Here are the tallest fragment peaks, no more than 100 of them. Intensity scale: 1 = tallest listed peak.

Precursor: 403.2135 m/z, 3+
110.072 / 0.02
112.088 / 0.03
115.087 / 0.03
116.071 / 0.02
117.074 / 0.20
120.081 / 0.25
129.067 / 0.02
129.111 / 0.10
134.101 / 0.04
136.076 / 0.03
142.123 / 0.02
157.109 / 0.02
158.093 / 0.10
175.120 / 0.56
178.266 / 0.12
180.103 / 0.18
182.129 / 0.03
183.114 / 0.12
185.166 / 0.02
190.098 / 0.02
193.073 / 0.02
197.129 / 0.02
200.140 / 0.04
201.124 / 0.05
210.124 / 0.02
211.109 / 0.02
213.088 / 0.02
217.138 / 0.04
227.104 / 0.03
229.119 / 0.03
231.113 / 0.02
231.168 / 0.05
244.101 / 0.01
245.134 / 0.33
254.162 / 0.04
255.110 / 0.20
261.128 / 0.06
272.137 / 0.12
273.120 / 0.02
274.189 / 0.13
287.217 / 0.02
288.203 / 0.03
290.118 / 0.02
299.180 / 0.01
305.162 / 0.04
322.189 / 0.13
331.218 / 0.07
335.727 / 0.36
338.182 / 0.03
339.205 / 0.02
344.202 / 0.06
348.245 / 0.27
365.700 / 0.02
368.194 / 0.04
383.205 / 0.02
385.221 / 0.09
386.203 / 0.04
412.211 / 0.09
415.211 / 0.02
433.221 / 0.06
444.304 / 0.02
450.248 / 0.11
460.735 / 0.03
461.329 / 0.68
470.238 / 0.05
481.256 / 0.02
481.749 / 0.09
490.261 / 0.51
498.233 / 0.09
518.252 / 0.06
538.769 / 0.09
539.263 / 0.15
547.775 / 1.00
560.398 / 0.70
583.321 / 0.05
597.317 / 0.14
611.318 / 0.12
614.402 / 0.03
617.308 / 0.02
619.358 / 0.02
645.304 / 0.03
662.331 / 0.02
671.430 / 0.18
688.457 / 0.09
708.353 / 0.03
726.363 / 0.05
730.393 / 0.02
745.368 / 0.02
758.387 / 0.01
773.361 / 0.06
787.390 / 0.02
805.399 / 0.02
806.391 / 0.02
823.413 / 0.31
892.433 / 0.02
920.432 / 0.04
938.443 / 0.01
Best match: IDRPEFQFR
Estimated probability: 99%
Competing matches: none close
Modified residues: none
Theoretical neutral mass: 1206.6146 Da
Precursor error: +3.4 ppm
Intensity explained: 47%
From protein: RNA 2',3'-cyclic phosphodiesterase (ligT, Q2K3A5)
Observed mass: 1206.619 Da
Residues the ladder does not order: none
Identified fragments: 547.775 is y8++ | 175.120 is y1 | 490.261 is y7++ | 823.413 is y6 | 120.081 is imm F | 539.263 is y8-NH3++ | 597.317 is y4 | 322.189 is y2 | 272.137 is int(DR) | 611.318 is b5 | 450.248 is y3 | 158.093 is y1-NH3 | 481.749 is y7-NH3++ | 538.769 is y8-H2O++ | 498.233 is int(DRPE) | 412.211 is y6++ | 385.221 is b3 | 433.221 is y3-NH3 | 201.124 is a2 | 726.363 is y5 | 583.321 is a5 | 305.162 is y2-NH3 | 254.162 is int(RP) | 368.194 is b3-NH3 | 708.353 is y5-H2O | 227.104 is int(PE) | 112.088 is imm R-NH3 | 229.119 is b2 | 157.109 is y1-H2O | 211.109 is b2-H2O | 806.391 is y6-NH3 | 730.393 is a6 | 383.205 is int(RPE) | 805.399 is y6-H2O | 481.256 is y7-H2O++ | 758.387 is b6

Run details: The biological source of the sample is Rhizobium etli CFN 42. Peptides were produced with trypsin as the protease. Fragmentation was carried out by HCD, with LTQ as the instrument.